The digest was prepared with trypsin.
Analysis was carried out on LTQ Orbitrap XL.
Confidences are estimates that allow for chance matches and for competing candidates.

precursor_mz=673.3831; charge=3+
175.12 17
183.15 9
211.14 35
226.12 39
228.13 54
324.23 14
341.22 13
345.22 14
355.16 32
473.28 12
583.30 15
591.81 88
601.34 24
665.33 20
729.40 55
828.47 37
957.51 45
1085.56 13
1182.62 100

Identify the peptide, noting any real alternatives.
LNLATPLLPQEVQQQGIR
Confidence: secure, 99%

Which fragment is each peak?
y1 at 175.12, internal PL-CO at 183.15, internal PL at 211.14, internal PQ at 226.12, b2 at 228.13, internal PLL at 324.23, b3 at 341.22, y3 at 345.22, internal PQE at 355.16, y4 at 473.28, y10-NH3²⁺ at 583.30, y10²⁺ at 591.81, y5 at 601.34, y6 at 729.40, y7 at 828.47, y8 at 957.51, y9 at 1085.56, y10 at 1182.62

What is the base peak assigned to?
The ion y10 gives the peak at m/z 1182.62; it corresponds to the last 10 residues (PQEVQQQGIR), charge 1+.

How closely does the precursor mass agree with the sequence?
m/z calculated: 673.3846. Resulting error: -2.3 ppm.

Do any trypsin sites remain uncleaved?
No missed sites.